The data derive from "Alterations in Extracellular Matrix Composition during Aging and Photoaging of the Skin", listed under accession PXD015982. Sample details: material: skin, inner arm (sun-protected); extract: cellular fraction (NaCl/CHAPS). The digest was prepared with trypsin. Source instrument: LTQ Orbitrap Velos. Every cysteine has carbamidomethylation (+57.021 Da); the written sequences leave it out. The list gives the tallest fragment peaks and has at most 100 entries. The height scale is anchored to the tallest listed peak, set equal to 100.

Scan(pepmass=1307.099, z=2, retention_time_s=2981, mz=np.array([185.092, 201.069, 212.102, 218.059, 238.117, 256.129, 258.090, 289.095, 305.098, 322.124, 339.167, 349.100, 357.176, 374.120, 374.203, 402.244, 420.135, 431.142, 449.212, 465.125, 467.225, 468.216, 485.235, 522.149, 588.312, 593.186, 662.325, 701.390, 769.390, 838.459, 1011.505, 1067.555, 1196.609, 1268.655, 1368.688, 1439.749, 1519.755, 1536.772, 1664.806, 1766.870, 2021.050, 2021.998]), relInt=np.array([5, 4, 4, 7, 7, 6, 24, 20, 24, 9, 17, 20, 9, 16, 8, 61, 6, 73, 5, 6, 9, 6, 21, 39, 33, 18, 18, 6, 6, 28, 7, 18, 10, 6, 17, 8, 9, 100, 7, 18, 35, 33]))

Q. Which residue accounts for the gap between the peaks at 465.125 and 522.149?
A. With a residue mass of 57.021, glycine (G) matches the gap of 57.024.

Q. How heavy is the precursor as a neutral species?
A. 2612.183 Da, where the mass equals 2 times (m/z − 1.00728).

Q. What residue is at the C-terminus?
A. Arginine, symbol R.

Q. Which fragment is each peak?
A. 185.09 (int PS) | 218.06 (int CG) | 238.12 (int APS-H2O) | 256.13 (int APS) | 289.10 (int CGA) | 305.10 (b2+) | 349.10 (int MCG) | 357.18 (int PSAT) | 402.24 (y3+) | 420.14 (int MCGA) | 465.13 (b3+) | 485.24 (int PSATQ) | 522.15 (b4+) | 588.31 (y5+) | 593.19 (b5+) | 701.39 (y6+) | 838.46 (y7+) | 1067.56 (y9+) | 1196.61 (y10+) | 1368.69 (y12+) | 1439.75 (y13+) | 1519.76 (y14-NH3+) | 1536.77 (y14+) | 1664.81 (y15+)

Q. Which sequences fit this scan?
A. [Acetyl]-MMCGAPSATQPATAETQHIADQVR 99%